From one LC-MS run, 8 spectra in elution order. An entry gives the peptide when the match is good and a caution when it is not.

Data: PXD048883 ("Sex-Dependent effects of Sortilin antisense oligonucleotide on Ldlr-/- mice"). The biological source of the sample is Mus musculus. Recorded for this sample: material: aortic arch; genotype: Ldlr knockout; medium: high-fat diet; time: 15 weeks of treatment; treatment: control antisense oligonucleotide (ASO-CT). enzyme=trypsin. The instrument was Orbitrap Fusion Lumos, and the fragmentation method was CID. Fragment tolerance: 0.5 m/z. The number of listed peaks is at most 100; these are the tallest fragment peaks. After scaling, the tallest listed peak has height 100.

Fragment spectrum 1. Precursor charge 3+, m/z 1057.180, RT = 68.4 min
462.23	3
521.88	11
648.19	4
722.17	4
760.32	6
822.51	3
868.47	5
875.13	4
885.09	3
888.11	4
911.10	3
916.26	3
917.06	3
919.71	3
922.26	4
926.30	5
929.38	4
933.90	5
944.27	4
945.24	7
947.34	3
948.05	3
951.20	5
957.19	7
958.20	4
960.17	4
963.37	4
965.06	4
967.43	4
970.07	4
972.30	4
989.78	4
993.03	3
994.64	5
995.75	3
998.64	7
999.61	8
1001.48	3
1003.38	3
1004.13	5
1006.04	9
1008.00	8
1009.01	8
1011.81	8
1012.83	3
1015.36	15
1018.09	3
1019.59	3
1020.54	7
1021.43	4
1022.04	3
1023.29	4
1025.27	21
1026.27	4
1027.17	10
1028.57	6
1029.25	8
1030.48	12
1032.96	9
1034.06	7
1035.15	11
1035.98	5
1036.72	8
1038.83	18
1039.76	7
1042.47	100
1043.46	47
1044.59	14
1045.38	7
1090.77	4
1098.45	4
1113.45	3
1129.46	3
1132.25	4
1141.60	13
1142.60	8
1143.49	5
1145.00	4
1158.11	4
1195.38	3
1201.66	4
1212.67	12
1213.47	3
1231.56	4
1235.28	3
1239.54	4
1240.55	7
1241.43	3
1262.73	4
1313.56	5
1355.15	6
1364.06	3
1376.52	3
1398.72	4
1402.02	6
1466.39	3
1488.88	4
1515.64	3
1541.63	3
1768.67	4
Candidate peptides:
1. IESSSSHVAEGQTLDLN(+0.98)C(+57.02)VVPGQAQVTWR (80%)
2. another sequence or form (20%)
Labelled peaks: y3+ = 462.23 | y6+ = 760.32 | y9+ = 1042.47 | y9++ = 521.88 | y11+ = 1240.55 | y13+ = 1515.64 | b10+ = 1027.17 | b13+ = 1313.56 | b15+ = 1541.63 | b19++ = 1015.36 | b19-H2O++ = 1006.04 | y10+ or b22++ = 1141.60 | b12+ or y22-H2O++ = 1212.67 | y11+ isotope = 1241.43

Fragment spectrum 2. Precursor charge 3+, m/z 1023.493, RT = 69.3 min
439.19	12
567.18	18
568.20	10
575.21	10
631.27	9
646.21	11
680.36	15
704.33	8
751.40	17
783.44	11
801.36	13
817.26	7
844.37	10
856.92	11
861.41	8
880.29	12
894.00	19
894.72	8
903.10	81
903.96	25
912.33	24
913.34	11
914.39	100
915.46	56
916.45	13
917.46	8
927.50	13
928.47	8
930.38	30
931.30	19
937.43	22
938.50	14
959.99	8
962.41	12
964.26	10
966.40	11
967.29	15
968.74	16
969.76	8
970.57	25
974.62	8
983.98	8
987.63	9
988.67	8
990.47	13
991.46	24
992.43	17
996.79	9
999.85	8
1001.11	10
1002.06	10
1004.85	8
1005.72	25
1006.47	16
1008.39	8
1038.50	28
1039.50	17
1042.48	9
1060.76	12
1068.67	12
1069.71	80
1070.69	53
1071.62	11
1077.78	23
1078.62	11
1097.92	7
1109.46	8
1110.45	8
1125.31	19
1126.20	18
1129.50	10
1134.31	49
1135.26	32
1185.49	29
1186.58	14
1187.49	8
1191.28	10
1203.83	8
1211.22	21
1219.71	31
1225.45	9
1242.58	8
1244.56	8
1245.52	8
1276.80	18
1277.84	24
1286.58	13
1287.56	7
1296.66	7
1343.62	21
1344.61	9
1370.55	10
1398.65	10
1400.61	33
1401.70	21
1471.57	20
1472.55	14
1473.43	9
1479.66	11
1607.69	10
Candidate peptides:
1. GLTDEDGLEPTIDKPLEDSQ(+0.98)PLEM(+15.99)VGPR (25%)
2. GLTDEDGLEPTIDKPLEDSQPLEM(+15.99)VGPR with an M+1 precursor (15%)
3. another sequence or form (60%)
The 1 Da shift has two readings: isotope or deamidation.
Labelled peaks, taking the likeliest candidate: y5+ = 575.21 | y6+ = 704.33 | y7+ = 817.26 | y8+ = 914.39 | y15++ = 856.92 | y20++ = 1134.31 | y21++ = 1191.28 | y22++ = 1219.71 | y24+++ = 894.72 | b6+ = 631.27 | b8+ = 801.36 | b9+ = 930.38 | b25++ = 1370.55 | b11-H2O+ = 1110.45 | b9-H2O+ or b17++ = 912.33 | y8+ isotope = 915.46 | b9+ isotope = 931.30

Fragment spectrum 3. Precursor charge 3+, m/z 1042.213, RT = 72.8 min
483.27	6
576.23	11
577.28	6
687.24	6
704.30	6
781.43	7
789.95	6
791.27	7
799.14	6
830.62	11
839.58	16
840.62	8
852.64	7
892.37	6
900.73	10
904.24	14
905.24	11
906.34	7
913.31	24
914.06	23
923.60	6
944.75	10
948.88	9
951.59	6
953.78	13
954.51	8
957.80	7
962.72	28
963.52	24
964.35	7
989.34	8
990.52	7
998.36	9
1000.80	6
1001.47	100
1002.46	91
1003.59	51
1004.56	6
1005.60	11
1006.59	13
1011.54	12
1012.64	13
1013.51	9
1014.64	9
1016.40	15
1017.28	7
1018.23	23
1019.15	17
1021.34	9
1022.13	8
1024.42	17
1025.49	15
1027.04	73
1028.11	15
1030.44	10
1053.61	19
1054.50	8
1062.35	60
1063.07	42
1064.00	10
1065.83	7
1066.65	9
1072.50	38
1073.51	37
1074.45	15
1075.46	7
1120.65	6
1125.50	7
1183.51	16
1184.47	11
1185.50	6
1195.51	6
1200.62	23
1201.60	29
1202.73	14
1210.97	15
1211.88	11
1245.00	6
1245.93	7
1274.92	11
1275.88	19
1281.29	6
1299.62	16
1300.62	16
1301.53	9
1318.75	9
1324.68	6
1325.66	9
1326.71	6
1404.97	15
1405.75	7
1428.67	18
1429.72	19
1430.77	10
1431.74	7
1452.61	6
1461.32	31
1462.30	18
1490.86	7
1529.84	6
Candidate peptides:
1. GGIRVPGVDVSSSLGAGSVEVQ(+0.98)APSLQSGDIGK (55%)
2. another sequence or form (45%)
Labelled peaks: y6+ = 576.23 | y7+ = 704.30 | y10+ = 1001.47 | y11+ = 1072.50 | y12+ = 1201.60 | y13+ = 1300.62 | y14+ = 1429.72 | b5+ = 483.27 | b14+ = 1324.68 | b20++ = 913.31 | b21++ = 962.72 | b22++ = 1027.04 | b23++ = 1062.35 | b26++ = 1210.97 | b28++ = 1318.75 | b30++ = 1404.97 | b31++ = 1461.32 | b19-H2O++ = 839.58 | b22-H2O++ = 1018.23 | b23-H2O++ = 1053.61 | y12-H2O+ or a13+ = 1183.51 | y12+ isotope = 1202.73 | y13+ isotope = 1301.53 | y14+ isotope = 1430.77

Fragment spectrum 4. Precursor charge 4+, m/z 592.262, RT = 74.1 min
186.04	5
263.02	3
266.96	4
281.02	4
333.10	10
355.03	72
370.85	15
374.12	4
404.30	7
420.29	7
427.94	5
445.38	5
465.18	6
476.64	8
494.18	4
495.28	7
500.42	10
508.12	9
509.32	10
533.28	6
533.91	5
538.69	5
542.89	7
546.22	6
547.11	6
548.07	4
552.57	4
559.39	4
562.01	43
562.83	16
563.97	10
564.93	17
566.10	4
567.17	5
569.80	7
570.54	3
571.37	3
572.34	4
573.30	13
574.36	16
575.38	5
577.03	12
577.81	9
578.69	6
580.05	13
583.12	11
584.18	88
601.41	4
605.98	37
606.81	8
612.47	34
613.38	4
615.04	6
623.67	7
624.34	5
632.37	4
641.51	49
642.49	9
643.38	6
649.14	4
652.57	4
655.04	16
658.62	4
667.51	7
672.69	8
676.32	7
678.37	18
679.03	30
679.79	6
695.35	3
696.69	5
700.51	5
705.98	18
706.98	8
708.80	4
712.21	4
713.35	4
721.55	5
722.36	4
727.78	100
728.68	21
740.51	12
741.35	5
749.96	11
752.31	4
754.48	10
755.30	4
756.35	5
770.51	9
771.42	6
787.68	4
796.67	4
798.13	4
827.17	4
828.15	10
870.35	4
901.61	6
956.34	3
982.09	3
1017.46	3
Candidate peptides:
1. N(+0.98)AFAC(+57.02)FDEEASGFIHEDHLR (75%)
2. another sequence or form (25%)
Labelled peaks: y10++ = 605.98 | y11++ = 641.51 | y12++ = 705.98 | y13++ = 770.51 | y14++ = 828.15 | y17+++ = 678.37 | y18+++ = 727.78 | b6+ = 712.21 | b7+ = 827.17 | b8+ = 956.34

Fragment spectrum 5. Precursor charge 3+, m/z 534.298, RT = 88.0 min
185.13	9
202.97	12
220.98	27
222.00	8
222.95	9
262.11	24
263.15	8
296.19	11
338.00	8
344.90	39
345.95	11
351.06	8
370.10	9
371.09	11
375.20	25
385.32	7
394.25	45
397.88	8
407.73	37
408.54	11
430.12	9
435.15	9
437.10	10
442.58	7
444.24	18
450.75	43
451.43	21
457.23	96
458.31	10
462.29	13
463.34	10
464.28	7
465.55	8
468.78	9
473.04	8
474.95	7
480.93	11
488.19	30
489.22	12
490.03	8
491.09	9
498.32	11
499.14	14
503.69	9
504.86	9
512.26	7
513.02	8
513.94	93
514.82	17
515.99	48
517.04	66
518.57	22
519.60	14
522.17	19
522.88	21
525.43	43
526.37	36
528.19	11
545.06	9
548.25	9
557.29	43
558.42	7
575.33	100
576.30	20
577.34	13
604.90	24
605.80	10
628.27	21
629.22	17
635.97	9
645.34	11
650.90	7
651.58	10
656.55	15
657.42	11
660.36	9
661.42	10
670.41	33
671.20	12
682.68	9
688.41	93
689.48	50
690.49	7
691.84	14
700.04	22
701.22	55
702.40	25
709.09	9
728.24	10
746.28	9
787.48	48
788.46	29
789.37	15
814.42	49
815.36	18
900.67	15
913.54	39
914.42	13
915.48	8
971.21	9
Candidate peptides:
1. SDQVN(+0.98)GVLVLSLLDK (95%)
Calculated monoisotopic mass: 1599.8720 Da | Explained intensity: 52% | Order not shown by the fragments: S1-D2, N5-V7, D14-K15
Labelled peaks: y2+ = 262.11 | y3+ = 375.20 | y5+ = 575.33 | y6+ = 688.41 | y6++ = 344.90 | y7+ = 787.48 | y7++ = 394.25 | y8++ = 450.75 | y12++ = 635.97 | y13++ = 700.04 | b2+ = 202.97 | b4+ = 430.12 | b7+ = 701.22 | b8+ = 814.42 | b8++ = 407.73 | b9+ = 913.54 | b9++ = 457.23 | b10++ = 513.94 | b11++ = 557.29 | b13++ = 670.41 | y7-H2O++ = 385.32 | y5+ isotope = 576.30 | y6+ isotope = 689.48 | b7+ isotope = 702.40 | y7+ isotope = 788.46 | b8+ isotope = 815.36 | b9+ isotope = 914.42

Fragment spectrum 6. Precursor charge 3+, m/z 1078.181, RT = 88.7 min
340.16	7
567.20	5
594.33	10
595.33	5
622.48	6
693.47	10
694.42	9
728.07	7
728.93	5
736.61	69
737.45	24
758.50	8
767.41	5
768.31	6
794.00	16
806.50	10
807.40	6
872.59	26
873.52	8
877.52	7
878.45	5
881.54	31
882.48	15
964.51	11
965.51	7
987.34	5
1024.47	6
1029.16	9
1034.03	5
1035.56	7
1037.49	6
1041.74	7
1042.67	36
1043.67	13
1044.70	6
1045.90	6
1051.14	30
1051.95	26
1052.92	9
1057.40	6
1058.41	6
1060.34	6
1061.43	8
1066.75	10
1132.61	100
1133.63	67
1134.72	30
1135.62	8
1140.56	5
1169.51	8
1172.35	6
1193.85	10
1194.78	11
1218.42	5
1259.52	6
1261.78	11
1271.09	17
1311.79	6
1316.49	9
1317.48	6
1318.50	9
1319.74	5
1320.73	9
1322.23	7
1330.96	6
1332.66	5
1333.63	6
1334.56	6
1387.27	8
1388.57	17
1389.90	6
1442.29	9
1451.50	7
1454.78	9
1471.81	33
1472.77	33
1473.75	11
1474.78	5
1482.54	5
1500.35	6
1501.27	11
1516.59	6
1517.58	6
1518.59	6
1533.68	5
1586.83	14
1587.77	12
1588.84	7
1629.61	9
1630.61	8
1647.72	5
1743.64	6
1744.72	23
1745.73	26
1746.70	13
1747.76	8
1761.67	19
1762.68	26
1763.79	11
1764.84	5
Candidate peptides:
1. QGSTTDN(+0.98)AC(+57.02)HLFAELDPNQPASAIVNFVSK (80%)
2. another sequence or form (20%)
Labelled peaks: y5+ = 594.33 | y6+ = 693.47 | y7+ = 806.50 | y8+ = 877.52 | y9+ = 964.51 | y10+ = 1035.56 | y11+ = 1132.61 | y14+ = 1471.81 | y14++ = 736.61 | y15+ = 1586.83 | y15++ = 794.00 | y24++ = 1322.23 | b12+ = 1333.63 | b14+ = 1533.68 | b14++ = 767.41 | b16+ = 1761.67 | b16++ = 881.54 | b19++ = 1051.14 | b28++ = 1500.35 | y14-NH3+ = 1454.78 | b12-NH3+ = 1316.49 | b14-NH3+ = 1516.59 | b16-NH3+ = 1744.72 | b16-H2O++ = 872.59 | b24-H2O++ = 1261.78 | y5+ isotope = 595.33 | y7+ isotope = 807.40 | y8+ isotope = 878.45 | y9+ isotope = 965.51 | y11+ isotope = 1133.63 | b12-NH3+ isotope = 1317.48 | b14-NH3+ isotope = 1517.58 | y15+ isotope = 1587.77 | b16-NH3+ isotope = 1745.73

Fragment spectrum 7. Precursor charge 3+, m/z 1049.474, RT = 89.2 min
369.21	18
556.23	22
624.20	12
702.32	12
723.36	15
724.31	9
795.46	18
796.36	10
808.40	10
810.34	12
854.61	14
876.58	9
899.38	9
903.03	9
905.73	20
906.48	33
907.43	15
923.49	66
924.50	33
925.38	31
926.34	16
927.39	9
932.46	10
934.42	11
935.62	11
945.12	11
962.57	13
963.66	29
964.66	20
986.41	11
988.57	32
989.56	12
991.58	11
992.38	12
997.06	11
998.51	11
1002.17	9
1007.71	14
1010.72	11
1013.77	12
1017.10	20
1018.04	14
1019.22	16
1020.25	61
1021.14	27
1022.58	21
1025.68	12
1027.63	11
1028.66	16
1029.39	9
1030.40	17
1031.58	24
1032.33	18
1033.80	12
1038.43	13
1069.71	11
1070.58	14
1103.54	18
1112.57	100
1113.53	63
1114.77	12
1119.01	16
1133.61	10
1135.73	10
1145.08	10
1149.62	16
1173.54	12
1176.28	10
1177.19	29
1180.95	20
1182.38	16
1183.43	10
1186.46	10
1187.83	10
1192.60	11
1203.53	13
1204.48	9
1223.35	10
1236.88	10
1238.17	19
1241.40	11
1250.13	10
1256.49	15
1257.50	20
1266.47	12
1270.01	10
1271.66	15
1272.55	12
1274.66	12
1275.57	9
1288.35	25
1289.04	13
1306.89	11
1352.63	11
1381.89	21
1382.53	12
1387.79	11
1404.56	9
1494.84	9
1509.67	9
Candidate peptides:
1. ELLENPVQPIN(+0.98)DMSYFGC(+57.02)LDSVM(+15.99)ENSK (55%)
2. another sequence or form (45%)
Labelled peaks: y5+ = 624.20 | y6+ = 723.36 | y7+ = 810.34 | y9+ = 1038.43 | y17++ = 1007.71 | y19++ = 1112.57 | y22++ = 1274.66 | b7+ = 795.46 | b8+ = 923.49 | b10+ = 1133.61 | b13+ = 1494.84 | b8-NH3+ = 906.48 | y6+ isotope = 724.31 | b7+ isotope = 796.36 | b8-NH3+ isotope = 907.43 | b8+ isotope = 924.50

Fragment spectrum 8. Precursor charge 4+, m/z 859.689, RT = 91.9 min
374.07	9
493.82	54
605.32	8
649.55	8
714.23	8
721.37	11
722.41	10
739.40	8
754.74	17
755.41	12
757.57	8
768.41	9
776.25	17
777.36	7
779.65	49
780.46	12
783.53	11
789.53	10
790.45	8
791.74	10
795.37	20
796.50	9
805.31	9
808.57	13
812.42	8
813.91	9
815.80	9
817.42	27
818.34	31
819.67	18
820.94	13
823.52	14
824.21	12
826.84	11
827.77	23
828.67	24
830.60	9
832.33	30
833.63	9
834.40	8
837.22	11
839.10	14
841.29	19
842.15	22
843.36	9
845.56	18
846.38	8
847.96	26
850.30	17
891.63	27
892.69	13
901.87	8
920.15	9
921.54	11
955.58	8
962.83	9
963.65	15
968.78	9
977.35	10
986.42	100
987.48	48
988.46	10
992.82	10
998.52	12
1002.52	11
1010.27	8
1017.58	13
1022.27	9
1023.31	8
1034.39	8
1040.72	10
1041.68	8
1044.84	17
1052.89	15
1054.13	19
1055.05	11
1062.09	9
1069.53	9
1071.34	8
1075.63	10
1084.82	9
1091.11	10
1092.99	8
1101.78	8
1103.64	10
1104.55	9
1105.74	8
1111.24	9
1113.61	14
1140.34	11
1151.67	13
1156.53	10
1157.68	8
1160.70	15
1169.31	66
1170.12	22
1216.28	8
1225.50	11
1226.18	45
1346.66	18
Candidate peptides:
1. ALDRN(+0.98)GDGVVDIGELQQGLQSLGIPLGQDAEEK (70%)
2. another sequence or form (30%)
Labelled peaks: y7+ = 776.25 | y9+ = 986.42 | y9++ = 493.82 | y11+ = 1156.53 | b10+ = 998.52 | b18++ = 920.15 | b20++ = 1040.72 | b23++ = 1169.31 | b24++ = 1225.50 | b16-H2O++ = 818.34 | y16++ or b16++ = 827.77 | y7+ isotope = 777.36 | y9+ isotope = 987.48 | y11+ isotope = 1157.68